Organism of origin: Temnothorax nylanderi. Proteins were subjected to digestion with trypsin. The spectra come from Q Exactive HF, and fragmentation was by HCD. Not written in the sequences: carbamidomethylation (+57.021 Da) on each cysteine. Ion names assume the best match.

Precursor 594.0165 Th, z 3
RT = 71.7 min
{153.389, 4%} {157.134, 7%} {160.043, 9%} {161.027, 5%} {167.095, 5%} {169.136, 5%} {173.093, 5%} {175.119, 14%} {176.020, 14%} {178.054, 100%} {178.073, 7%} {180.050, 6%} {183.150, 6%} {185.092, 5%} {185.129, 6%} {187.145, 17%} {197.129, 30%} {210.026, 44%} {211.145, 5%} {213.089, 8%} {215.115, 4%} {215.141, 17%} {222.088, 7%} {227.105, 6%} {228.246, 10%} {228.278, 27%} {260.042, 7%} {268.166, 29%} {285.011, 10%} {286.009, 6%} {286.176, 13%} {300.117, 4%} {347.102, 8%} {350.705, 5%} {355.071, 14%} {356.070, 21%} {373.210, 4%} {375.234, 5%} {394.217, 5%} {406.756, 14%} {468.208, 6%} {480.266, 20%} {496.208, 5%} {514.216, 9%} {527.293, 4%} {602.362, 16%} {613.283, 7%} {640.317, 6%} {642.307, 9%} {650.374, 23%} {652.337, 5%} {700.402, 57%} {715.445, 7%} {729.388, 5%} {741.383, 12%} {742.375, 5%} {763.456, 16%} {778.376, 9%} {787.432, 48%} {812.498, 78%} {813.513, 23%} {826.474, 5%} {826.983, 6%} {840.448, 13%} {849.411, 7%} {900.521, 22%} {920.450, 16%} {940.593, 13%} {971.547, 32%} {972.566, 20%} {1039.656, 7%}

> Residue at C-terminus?
Arginine, written R.

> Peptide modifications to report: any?
No, nothing to report.

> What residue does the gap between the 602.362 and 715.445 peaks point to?
Peak-to-peak difference 113.083; matches leucine or isoleucine (L/I), residue mass 113.084.

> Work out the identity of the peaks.
y1 +R	175.119
y5	602.362
y6 +L	715.445
y7 +P	812.498
y7++	406.756
y8 +K	940.593
y9 +V	1039.656
y15++	826.474
b6	642.307
b7 +V	741.383
b8 +V	840.448
y15++ isotope	826.983

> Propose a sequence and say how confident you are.
- KPSDVDVVKPLTNVIR | very strong
Probably co-isolated: LTALSPEVISR (2+), giving b2 215.141, b3 286.176, y3 375.234, y6 700.402, y7 787.432, y8 900.521, y9 971.547